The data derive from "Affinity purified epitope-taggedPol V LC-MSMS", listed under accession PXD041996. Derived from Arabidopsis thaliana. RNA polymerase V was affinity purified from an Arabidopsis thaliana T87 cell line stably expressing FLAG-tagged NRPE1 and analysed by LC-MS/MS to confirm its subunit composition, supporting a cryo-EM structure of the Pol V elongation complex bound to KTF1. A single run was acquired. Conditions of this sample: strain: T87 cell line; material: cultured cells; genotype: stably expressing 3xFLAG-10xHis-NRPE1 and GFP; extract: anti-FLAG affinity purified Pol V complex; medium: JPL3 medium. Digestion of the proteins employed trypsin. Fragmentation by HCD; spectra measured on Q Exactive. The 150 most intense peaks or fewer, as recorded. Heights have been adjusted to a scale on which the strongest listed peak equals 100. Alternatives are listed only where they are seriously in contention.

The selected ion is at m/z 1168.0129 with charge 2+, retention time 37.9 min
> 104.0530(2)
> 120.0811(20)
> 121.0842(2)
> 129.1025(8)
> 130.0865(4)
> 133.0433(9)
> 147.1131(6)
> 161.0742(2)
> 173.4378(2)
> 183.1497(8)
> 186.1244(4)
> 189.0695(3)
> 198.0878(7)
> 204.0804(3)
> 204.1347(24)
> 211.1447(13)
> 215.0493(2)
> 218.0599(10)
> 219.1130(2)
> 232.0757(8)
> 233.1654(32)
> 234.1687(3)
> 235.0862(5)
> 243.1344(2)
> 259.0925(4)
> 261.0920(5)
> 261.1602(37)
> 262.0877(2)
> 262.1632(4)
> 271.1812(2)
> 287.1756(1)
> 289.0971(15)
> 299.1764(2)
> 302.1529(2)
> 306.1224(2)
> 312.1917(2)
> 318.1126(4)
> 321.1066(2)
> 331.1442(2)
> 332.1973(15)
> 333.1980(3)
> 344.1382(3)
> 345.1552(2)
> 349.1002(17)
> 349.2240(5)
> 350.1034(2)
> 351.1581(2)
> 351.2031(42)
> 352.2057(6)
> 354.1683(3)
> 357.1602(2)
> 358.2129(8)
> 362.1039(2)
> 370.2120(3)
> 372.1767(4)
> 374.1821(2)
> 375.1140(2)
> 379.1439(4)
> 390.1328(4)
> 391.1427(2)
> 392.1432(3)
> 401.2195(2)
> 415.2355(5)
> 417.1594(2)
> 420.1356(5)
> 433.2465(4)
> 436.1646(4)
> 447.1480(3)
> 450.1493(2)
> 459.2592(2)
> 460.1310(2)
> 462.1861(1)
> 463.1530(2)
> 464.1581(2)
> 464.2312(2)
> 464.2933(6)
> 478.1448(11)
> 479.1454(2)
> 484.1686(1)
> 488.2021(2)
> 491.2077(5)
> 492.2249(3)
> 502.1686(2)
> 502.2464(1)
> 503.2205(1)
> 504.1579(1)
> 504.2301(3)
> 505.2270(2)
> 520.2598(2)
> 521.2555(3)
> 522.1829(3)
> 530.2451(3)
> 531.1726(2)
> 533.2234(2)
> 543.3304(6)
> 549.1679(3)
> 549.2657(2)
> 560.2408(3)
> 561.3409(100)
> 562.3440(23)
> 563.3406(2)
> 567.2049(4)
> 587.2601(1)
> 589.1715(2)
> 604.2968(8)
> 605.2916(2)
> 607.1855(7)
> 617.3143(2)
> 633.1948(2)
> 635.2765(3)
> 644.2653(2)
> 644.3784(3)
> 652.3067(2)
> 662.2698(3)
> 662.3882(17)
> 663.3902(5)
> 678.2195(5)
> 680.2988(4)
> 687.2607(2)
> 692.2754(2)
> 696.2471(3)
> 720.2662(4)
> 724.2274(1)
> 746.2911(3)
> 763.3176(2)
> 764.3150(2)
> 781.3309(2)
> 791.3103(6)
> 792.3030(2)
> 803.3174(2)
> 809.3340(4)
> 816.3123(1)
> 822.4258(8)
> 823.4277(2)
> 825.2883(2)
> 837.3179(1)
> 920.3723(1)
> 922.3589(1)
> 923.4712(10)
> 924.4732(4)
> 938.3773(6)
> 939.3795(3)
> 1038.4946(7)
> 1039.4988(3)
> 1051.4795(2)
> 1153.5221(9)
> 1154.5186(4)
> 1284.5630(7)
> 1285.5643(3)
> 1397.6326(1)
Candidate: LFAC(cam)GMEELMDDTC(cam)TPLFGK - firm, 99%
Mods: carbamidomethylation on C4 and carbamidomethylation on C14 | Chemical formula: C100H155N23O33S4 | Calculated monoisotopic mass: 2334.0040 Da | Mass error: +3.1 ppm | Matched intensity: 73% | Neutral mass: 2334.011 Da | Order not fixed by the main ion series: L1-F2, G5-E7, P16-L17
Annotation: 104.0530 is Imm-M, 120.0811 is Imm-F, 121.0842 is Imm-F 13C, 129.1025 is y1-H2O+, 130.0865 is y1-NH3+, 133.0433 is Imm-C(cam), 147.1131 is y1+, 161.0742 is int GM-CO, 183.1497 is int PL-CO, 186.1244 is y2-H2O+, 189.0695 is int GM, 204.0804 is int AC(cam)-CO, 204.1347 is y2+, 211.1447 is int PL, 218.0599 is int C(cam)G, 219.1130 is int FA, 232.0757 is int AC(cam), 233.1654 is a2+, 234.1687 is a2+ 13C, 243.1344 is int EL, 259.0925 is int EE, 261.0920 is int ME, 261.1602 is b2+, 262.0877 is int TC(cam), 262.1632 is b2+ 13C, 289.0971 is int AC(cam)G, 312.1917 is int TPL, 318.1126 is int GME, 332.1973 is b3+, 333.1980 is b3+ 13C, 349.1002 is int C(cam)GM, 350.1034 is int C(cam)GM 13C, 351.2031 is y3+, 352.2057 is y3+ 13C, 354.1683 is int EEL-H2O, 358.2129 is int PLF, 362.1039 is int MDD, 372.1767 is int EEL, 379.1439 is int FAC(cam), 390.1328 is int MEE, 415.2355 is int PLFG, 420.1356 is int AC(cam)GM, 436.1646 is int FAC(cam)G, 459.2592 is int TPLF, 463.1530 is int MDDT, 464.2312 is a4+, 478.1448 is int C(cam)GME, 479.1454 is int C(cam)GME 13C, 492.2249 is b4+, 503.2205 is int MEEL, 561.3409 is y5+, 562.3440 is y5+ 13C, 644.3784 is y6-H2O+, 662.3882 is y6+, 663.3902 is y6+ 13C, 809.3340 is b7+, 822.4258 is y7+, 823.4277 is y7+ 13C, 920.3723 is b8-H2O+, 923.4712 is y8+, 924.4732 is y8+ 13C, 938.3773 is b8+, 939.3795 is b8+ 13C, 1038.4946 is y9+, 1039.4988 is y9+ 13C, 1153.5221 is y10+, 1154.5186 is y10+ 13C, 1284.5630 is y11+, 1285.5643 is y11+ 13C